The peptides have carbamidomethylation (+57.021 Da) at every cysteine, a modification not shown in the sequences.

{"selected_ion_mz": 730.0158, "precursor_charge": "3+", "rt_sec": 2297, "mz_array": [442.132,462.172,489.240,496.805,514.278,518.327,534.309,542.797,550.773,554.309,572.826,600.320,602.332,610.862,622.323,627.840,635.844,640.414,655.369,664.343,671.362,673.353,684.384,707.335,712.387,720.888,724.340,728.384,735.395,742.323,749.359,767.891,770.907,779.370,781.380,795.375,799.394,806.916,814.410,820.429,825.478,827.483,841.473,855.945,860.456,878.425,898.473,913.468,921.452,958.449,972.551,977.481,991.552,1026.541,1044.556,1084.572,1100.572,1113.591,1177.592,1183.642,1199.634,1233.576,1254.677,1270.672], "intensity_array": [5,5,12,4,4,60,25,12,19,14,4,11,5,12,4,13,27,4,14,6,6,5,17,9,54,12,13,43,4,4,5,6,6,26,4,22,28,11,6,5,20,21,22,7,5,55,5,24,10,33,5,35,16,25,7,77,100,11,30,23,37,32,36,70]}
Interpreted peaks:
y9	1084.57
y6	728.38
y11	1254.68
y4	534.31
y17(2+)	913.47
y10	1183.64
y7	841.47
y12(2+)	684.38
y11(2+)	627.84
p-17(3+)	724.34
y9(2+)	542.80
y16(2+)	855.95
y5	671.36
y8(2+)	514.28
First choice: AGSM[Oxidation]DNGDGIAVGWLGHP[Oxidation]VFR (40%); or AGSMDNGDGIAVGW[Oxidation]LGHP[Oxidation]VFR (20%); or AGSM[Oxidation]DNGDGIAVGW[Oxidation]LGHPVFR (10%)
The doubt is over which residue is modified.

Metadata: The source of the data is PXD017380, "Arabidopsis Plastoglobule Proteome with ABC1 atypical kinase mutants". Sample origin: Arabidopsis thaliana. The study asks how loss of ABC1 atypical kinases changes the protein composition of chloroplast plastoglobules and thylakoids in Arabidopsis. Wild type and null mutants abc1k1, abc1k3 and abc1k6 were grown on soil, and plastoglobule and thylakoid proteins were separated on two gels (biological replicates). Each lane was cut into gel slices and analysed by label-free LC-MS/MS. Conditions of this sample: strain: Col-0; time: 2.5 weeks growth; medium: soil, 16 hour photoperiod. Peptides were produced with trypsin as the protease. Spectra were acquired on Q Exactive.